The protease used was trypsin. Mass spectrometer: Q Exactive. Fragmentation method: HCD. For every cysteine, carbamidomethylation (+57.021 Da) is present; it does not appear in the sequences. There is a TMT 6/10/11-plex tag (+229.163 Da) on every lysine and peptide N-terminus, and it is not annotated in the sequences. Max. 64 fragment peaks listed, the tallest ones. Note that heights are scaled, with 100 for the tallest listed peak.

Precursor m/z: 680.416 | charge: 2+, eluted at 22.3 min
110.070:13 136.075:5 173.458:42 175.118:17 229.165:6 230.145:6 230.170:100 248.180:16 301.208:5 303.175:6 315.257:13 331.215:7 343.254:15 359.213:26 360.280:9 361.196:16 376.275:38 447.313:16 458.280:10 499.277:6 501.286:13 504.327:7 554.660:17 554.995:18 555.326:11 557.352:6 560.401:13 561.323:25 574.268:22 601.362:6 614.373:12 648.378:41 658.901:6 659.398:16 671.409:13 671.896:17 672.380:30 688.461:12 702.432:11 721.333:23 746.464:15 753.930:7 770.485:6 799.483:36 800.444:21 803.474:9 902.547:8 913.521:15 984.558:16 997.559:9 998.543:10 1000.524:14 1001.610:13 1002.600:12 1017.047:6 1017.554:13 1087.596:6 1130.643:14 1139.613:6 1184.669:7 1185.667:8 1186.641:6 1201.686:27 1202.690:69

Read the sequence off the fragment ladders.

The precursor m/z of 680.416 at charge 2+ translates to a neutral mass of 1358.817 Da.

y fragments, read from the C-terminus, starting with one water and one proton (19.018):
y1 376.275: +357.257 = K(+229.16)
y2 447.313: +71.038 = A
y3 560.401: +113.088 = L/I
y4 688.461: +128.060 = Q
y5 803.474: +115.013 = D
y6 902.547: +99.073 = V
y7 1001.610: +99.063 = V
From: last y ion; to: whole peptide (MH+); difference: 358.21 = E with the terminal +229.16

Reading from the N-terminal end, the b series starts at a proton (1.007):
b1 359.213: +358.206 = E with the terminal +229.16
b2 458.280: +99.067 = V
b3 557.352: +99.072 = V
b4 672.380: +115.028 = D
b5 800.444: +128.064 = Q
b6 913.521: +113.077 = L/I
b7 984.558: +71.037 = A
(MH+ - H2O) less the final b ion: 357.26 = K(+229.16)

The assignment is EVVDQLAK, and calculation gives its mass as 1358.818 Da. These steps cannot tell L from I.

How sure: 99%
What each peak is: 230.170 -> whole tag, 331.215 -> a1, 359.213 -> b1, 376.275 -> y1, 447.313 -> y2, 458.280 -> b2, 557.352 -> b3, 560.401 -> y3, 671.409 -> p-H2O 2+, 671.896 -> p-NH3 2+, 672.380 -> b4, 688.461 -> y4, 800.444 -> b5, 803.474 -> y5, 902.547 -> y6, 913.521 -> b6, 984.558 -> b7, 1001.610 -> y7